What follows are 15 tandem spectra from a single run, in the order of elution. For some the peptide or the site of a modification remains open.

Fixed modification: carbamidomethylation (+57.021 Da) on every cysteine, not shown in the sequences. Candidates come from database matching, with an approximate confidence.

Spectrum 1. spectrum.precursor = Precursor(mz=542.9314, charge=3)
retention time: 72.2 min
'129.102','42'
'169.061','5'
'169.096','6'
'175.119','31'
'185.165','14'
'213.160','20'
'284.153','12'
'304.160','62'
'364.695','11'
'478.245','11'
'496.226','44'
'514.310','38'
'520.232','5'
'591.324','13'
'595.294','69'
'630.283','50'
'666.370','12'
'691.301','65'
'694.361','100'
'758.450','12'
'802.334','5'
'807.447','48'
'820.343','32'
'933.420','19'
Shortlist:
1. AN[Ammonia-loss]GNRVVLEGNTDER, 0.50
2. ANGN[Ammonia-loss]RVVLEGNTDER, 0.20
Fragment annotation, taking the likeliest candidate: 169.06 [b2], 175.12 [y1], 185.17 [internal VL-CO], 213.16 [internal VL], 304.16 [y2], 496.23 [b5], 520.23 [y4], 595.29 [b6], 666.37 [a7], 691.30 [y6], 694.36 [b7], 802.33 [y7-H2O], 807.45 [b8], 820.34 [y7], 933.42 [y8]

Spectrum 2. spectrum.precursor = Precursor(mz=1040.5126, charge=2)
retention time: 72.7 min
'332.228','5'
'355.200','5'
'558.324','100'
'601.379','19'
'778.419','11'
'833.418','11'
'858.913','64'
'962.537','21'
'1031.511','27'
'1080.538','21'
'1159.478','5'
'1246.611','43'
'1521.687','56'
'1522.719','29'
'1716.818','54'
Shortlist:
1. SFKPNTGTPASGGGFDPEKGK isolated at M+1, 0.60
Fragment annotation: 332.23 [y3], 355.20 [internal PEK], 558.32 [y5], 833.42 [b8], 858.91 [y18^2], 1031.51 [p-NH3^2], 1246.61 [y13], 1521.69 [b16], 1716.82 [y18]

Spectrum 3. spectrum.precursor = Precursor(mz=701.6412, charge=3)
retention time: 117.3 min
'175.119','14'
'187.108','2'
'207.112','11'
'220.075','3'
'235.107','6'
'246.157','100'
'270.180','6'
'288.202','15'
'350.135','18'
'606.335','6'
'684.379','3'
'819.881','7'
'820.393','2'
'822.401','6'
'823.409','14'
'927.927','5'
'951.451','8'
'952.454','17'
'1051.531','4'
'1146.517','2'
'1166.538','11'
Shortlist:
1. CSSEGAGGLHGLEEEGEDIR isolated at M+1, 0.90
Fragment annotation: 175.12 [y1], 220.08 [a2], 288.20 [y2], 819.88 [y16^2], 927.93 [y18^2], 1146.52 [y10]

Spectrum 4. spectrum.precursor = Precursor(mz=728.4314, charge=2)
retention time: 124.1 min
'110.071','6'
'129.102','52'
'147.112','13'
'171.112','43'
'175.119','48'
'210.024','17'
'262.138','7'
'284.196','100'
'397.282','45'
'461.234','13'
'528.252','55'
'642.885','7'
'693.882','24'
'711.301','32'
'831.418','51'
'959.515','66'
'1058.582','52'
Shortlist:
1. VALIVKAEAVAGADK isolated at M+1, 0.99
Fragment annotation: 129.10 [y1-H2O], 147.11 [y1], 171.11 [b2], 262.14 [y2], 284.20 [b3], 397.28 [b4], 461.23 [y5], 642.89 [y13^2], 831.42 [y9], 959.52 [y10], 1058.58 [y11]

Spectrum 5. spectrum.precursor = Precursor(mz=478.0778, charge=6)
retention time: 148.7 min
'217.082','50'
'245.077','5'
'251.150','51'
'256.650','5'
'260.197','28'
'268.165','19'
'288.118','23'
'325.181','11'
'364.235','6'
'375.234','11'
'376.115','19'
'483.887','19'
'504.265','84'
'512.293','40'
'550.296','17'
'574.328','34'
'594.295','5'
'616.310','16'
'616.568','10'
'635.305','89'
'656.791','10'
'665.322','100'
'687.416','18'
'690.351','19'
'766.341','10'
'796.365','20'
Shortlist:
1. SEALAQLRPYIVAHMESGGAMHHVTR isolated at M+2, 0.90
Fragment annotation: 217.08 [b2], 256.65 [y4^2], 288.12 [b3], 325.18 [y5^2], 375.23 [y3], 483.89 [y13^3], 512.29 [y4], 656.79 [y12^2]

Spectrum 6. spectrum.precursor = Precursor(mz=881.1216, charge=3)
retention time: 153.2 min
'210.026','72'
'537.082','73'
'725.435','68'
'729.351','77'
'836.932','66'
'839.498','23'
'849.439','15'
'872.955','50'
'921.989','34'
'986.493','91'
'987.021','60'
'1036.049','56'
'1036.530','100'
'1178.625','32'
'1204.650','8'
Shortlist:
1. GVEGGGLVEGLPTHTFKTDDGEIALK isolated at M+1, 0.60
Fragment annotation: 836.93 [y15^2], 921.99 [y17^2], 986.49 [y18^2], 1036.05 [y19^2]

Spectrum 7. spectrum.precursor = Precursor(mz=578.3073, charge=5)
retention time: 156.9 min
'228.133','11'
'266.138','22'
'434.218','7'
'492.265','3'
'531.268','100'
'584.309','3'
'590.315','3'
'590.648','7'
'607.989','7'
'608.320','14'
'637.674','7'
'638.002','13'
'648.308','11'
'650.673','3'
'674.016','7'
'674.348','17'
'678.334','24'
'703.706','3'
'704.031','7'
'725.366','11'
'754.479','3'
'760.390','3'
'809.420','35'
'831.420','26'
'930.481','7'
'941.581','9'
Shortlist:
1. TPHLLAIQSHVVFGHAGNSAAVFPMQR isolated at M+2, 0.60
Fragment annotation: 266.14 [y4^2], 434.22 [y3], 531.27 [y4], 678.33 [y5], 703.71 [b21^3], 760.39 [y6-NH3], 831.42 [y7-NH3]

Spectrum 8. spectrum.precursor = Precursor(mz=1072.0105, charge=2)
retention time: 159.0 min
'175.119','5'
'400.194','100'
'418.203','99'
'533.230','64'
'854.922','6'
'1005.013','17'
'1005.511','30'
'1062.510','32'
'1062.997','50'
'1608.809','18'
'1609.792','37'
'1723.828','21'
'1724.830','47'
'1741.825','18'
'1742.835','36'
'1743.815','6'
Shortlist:
1. RQDHPDIPFQLFDN[Deamidated]GGER isolated at M+1, 0.40
Fragment annotation: 175.12 [y1], 400.19 [b3], 418.20 [y4], 533.23 [y5], 1062.51 [p-H2O^2], 1063.00 [p-NH3^2], 1609.79 [b13], 1724.83 [b14], 1742.84 [y15]

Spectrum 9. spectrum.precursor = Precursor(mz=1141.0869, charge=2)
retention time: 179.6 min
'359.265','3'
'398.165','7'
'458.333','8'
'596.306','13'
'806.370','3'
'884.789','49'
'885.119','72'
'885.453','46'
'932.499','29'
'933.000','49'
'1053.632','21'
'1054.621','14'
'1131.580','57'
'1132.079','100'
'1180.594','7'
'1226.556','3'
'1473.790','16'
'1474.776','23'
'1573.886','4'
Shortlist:
1. QATDPGHVSTTMPGNIVDVLVK isolated at M+2, 0.50
2. QASEPGHVSTTMPGNIVDVLVK isolated at M+2, 0.05
Fragment annotation, taking the likeliest candidate: 359.27 [y3], 398.17 [b4-H2O], 458.33 [y4], 596.31 [internal PGNIVD], 806.37 [b8], 932.50 [y18^2], 933.00 [y18^2+i], 1053.63 [y10], 1131.58 [p-NH3^2], 1132.08 [p-NH3^2+i], 1226.56 [b12], 1473.79 [y14]

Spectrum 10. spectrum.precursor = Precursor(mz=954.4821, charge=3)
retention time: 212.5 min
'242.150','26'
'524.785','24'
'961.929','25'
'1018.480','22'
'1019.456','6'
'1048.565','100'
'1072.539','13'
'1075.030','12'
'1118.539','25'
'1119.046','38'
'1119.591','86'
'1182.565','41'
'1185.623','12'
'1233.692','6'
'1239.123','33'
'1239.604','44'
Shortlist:
1. AALQLQSLIADELREPMQTCTNTTR isolated at M+1, 0.90
Fragment annotation: 961.93 [y16^2], 1018.48 [y17^2], 1075.03 [y18^2], 1118.54 [y19^2], 1119.05 [y19^2+i], 1182.57 [y20^2], 1239.12 [y21^2]

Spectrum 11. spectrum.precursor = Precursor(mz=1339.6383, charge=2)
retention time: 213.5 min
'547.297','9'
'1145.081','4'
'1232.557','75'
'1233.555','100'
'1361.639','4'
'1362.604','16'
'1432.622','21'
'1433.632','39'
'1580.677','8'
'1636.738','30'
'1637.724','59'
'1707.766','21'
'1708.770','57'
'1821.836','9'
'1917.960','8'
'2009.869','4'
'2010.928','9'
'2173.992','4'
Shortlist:
1. FVTGVYSTLAGFAEPGESAEDCLVR isolated at M+3, 0.60
Fragment annotation: 547.30 [y4], 1232.56 [y11], 1233.56 [y11+i], 1432.62 [y13], 1433.63 [y13+i], 1636.74 [y15], 1707.77 [y16], 1708.77 [y16+i]

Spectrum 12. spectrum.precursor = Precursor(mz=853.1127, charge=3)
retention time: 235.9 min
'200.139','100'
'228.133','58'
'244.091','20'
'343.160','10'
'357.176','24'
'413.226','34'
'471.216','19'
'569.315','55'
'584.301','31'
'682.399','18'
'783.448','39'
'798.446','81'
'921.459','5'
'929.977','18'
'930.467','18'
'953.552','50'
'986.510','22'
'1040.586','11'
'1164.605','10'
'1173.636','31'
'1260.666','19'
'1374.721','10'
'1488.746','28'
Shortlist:
1. NLDQLIEQINNSGYGLTLGVHTR isolated at M+2, 0.90
2. NLDQLIQQINDSGYGLTLGVHTR isolated at M+2, 0.05
Fragment annotation, taking the likeliest candidate: 200.14 [a2], 228.13 [b2], 244.09 [internal DQ], 343.16 [b3], 357.18 [internal LDQ], 413.23 [y3], 471.22 [b4], 569.32 [y5], 584.30 [b5], 682.40 [y6], 783.45 [y7], 921.46 [y17-NH3^2], 929.98 [y17^2], 953.55 [y9], 986.51 [y18^2], 1164.61 [y21^2], 1173.64 [y11], 1260.67 [y12], 1374.72 [y13], 1488.75 [y14]

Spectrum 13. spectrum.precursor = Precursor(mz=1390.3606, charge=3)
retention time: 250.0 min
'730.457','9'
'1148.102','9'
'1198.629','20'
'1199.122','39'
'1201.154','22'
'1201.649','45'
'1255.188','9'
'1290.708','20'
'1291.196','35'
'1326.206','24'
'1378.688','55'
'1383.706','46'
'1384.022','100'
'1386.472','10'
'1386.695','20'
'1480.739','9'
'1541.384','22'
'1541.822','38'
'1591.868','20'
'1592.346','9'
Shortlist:
1. QAIDSDNNQTGQMLAALTGFAQGTFASKVEVAGDKLNVTR isolated at M+2, 0.20
2. QAIDSDNN[Deamidated]QTGQMLAALTGFAQGTFASKVEVAGDKLNVTR isolated at M+1, 0.15
3. QAIDSDN[Deamidated]NQTGQMLAALTGFAQGTFASKVEVAGDKLNVTR isolated at M+1, 0.15
4. Q[Deamidated]AIDSDNNQTGQMLAALTGFAQGTFASKVEVAGDKLNVTR isolated at M+1, 0.05
Fragment annotation, taking the likeliest candidate: 730.46 [y6], 1148.10 [y22^2], 1198.63 [y23^2], 1199.12 [y23^2+i], 1201.65 [y11], 1255.19 [y24^2], 1290.71 [y25^2], 1326.21 [y26^2], 1383.71 [p-H2O^3], 1384.02 [p-NH3^3]

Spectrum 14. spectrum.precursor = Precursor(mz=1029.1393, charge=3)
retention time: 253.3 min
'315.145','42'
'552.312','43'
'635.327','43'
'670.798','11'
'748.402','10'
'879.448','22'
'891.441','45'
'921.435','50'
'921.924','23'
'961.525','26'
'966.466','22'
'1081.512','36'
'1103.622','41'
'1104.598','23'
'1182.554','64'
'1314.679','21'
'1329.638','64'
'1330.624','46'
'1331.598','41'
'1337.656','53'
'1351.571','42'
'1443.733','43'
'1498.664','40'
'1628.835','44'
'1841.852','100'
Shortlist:
1. KDGATSSLEGN[Deamidated]GGASFYLFTDSMINQFAR, 0.85
Fragment annotation: 315.15 [b7-H2O^2], 635.33 [y5], 748.40 [y6], 879.45 [y7], 966.47 [y8], 1081.51 [y9], 1182.55 [y10], 1329.64 [y11]

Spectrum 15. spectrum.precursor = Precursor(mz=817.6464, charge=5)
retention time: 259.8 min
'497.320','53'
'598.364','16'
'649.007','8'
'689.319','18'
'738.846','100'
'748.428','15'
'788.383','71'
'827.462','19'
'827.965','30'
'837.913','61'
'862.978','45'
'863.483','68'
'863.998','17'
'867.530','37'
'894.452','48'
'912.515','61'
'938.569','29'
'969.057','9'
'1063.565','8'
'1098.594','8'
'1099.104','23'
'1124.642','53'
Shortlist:
1. VVCLFDTERGPMAVVLVGAMIVASIETVWAGLVTPPKR isolated at M+2, 0.90
Fragment annotation: 497.32 [y4], 598.36 [y5], 738.85 [b13^2], 788.38 [b14^2], 827.46 [y15^2], 827.97 [y15^2+i], 837.91 [b15^2], 862.98 [y16^2], 863.48 [y16^2+i], 867.53 [y8], 894.45 [b16^2], 912.52 [y17^2], 938.57 [y9], 969.06 [y18^2], 1098.59 [y21^2], 1099.10 [y21^2+i], 1124.64 [y10]

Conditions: Sample from Pseudomonas putida KT2440. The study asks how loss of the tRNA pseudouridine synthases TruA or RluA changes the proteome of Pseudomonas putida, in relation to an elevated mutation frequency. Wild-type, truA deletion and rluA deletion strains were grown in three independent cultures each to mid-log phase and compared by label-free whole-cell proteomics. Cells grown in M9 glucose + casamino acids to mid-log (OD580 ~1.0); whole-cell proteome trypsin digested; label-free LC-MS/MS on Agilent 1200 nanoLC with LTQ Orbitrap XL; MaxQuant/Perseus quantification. The sample: strain: PaW85 (KT2440 isogenic); material: whole cells; genotype: wild type; medium: M9 glucose + casamino acids; time: mid-log phase. The proteins had been digested by trypsin. Which instrument? LTQ Orbitrap XL.